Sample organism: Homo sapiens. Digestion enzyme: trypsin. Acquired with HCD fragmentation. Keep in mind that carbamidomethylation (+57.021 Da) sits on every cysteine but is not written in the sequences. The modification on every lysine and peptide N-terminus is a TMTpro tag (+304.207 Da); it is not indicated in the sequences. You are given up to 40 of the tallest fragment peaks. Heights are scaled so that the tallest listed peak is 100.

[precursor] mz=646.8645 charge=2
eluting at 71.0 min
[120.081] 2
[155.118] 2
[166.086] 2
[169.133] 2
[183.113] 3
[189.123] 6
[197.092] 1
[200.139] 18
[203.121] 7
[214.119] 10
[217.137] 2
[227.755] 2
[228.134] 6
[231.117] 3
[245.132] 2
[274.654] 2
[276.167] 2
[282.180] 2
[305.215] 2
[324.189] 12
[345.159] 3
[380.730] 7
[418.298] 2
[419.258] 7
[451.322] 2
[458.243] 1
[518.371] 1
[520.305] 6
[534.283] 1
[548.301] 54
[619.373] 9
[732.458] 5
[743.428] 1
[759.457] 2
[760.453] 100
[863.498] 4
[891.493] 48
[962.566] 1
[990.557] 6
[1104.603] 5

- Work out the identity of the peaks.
  y2 = 189.123, b1 = 419.258, b2 = 548.301, b4 = 760.453, b5 = 891.493, b6 = 990.557, b7 = 1104.603, b4-NH3 = 743.428, a2 = 520.305, a3 = 619.373, a4 = 732.458, a5 = 863.498, a6 = 962.566, NI-CO internal = 200.139, MV-CO internal = 203.121, VN internal = 214.119, LM-CO internal = 217.137, NI internal = 228.134, MV internal = 231.117, LM internal = 245.132, MVN internal = 345.159, LMVN internal = 458.243, whole tag = 305.215

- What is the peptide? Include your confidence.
  NEVLMVNIG (99%)

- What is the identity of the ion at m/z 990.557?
  The ion b6 accounts for m/z 990.557: the first 6 residues (NEVLMV), charge 1+.